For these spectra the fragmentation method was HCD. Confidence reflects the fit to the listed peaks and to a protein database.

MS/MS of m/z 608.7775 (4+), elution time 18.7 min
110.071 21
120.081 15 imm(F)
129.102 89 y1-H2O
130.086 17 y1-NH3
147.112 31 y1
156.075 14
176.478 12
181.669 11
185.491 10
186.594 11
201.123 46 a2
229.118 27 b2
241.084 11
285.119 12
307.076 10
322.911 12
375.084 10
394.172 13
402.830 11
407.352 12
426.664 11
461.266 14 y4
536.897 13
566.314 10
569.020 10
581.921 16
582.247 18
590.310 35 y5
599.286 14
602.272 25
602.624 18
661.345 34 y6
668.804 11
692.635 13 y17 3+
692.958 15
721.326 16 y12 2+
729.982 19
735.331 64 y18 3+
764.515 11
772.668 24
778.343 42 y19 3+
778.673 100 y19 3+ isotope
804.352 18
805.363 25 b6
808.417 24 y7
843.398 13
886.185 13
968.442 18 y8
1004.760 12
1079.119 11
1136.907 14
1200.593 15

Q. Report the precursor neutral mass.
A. Neutral mass = 4 × (m/z − 1.00728) = 2431.081 Da.

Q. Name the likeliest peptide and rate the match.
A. {"VEKC[Carbamidomethyl]C[Carbamidomethyl]KADDKETC[Carbamidomethyl]FAEEGKK": 0.99}

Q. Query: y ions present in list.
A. y1, y4, y5, y6, y7, y8, y12, y17, y18 and y19.